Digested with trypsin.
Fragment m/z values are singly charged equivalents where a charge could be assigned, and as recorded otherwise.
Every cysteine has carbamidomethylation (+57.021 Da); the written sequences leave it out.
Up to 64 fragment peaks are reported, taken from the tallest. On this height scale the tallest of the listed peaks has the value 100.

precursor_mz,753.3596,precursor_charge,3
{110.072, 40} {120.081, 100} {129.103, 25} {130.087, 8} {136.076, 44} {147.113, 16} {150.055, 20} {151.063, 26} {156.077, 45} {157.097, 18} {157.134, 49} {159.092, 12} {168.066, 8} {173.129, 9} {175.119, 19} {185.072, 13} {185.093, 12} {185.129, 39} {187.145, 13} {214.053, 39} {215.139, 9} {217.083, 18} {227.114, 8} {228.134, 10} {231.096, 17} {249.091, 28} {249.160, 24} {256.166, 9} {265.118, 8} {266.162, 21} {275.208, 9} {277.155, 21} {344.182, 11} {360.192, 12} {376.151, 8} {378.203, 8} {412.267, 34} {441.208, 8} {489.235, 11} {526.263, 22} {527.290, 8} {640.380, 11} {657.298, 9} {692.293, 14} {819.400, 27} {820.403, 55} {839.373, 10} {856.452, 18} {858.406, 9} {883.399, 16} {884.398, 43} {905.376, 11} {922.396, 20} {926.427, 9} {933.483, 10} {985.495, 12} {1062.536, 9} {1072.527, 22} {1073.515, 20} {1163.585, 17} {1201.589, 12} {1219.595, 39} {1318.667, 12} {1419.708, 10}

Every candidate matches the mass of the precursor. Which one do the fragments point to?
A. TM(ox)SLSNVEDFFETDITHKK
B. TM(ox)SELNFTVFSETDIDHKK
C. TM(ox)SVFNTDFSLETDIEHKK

The answer is B.

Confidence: confident
Marked peaks: immonium H 110.072; immonium F 120.081; y1-H2O 129.103; y1-NH3 130.087; y1 147.113; b2-CH4SO 185.093; b2 249.091; y2 275.208; y6^2+ 378.203; y3 412.267; y4 527.290; y5 640.380; b6 692.293; y7 856.452; b8-H2O 922.396; y8 985.495; y9 1072.527; y10-H2O 1201.589; y10 1219.595; y11 1318.667; y12 1419.708